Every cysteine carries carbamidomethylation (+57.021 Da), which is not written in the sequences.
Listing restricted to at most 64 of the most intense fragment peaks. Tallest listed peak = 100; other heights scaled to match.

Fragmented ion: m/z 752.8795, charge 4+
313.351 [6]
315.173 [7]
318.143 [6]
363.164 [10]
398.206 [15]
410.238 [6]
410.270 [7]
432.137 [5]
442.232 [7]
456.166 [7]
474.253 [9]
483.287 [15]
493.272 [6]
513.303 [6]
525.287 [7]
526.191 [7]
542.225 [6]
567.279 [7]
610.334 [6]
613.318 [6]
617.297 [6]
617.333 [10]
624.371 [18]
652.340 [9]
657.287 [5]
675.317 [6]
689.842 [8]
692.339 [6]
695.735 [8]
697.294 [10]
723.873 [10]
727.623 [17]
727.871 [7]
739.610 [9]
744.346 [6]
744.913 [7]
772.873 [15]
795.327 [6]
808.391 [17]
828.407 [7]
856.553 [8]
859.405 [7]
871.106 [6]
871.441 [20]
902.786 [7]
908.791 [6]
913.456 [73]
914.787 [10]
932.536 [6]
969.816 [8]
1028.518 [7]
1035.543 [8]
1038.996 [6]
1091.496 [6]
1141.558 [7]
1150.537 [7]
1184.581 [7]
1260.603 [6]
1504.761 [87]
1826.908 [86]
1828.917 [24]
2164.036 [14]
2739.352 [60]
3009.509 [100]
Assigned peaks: 318.143 y3-NH3, 398.206 b4, 410.238 int PAQL, 432.137 int SDND, 442.232 y11+++, 474.253 y8++, 493.272 b5-H2O, 624.371 b6, 723.873 b14-H2O++, 727.623 y26++++, 727.871 y26++++ isotope, 772.873 y13++, 808.391 y14++, 871.106 y23+++, 913.456 y16++, 969.816 y26+++, 1184.581 y21-NH3++, 1504.761 precursor++, 2739.352 y24
Candidate: TPAQLISDNDKPLAYGYVDDRDILMGK
Certainty: 90%
Other candidates: -
Modifications: none; Chemical formula: C132H210N34O44S; Calculated mass: 3007.4961 Da; Mass error: -2.4 ppm; Matched intensity: 42%; Bond coverage: 9 of 26

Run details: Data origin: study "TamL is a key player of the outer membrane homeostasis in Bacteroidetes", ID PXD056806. The sample material stems from Flavobacterium johnsoniae. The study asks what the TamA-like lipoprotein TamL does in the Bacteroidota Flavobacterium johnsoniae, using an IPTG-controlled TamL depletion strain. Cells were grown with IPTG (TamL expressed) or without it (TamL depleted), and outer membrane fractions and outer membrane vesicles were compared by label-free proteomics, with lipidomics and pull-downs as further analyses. The sample: medium: CYE medium. The peptides result from digestion with trypsin. Instrument of acquisition: timsTOF Pro.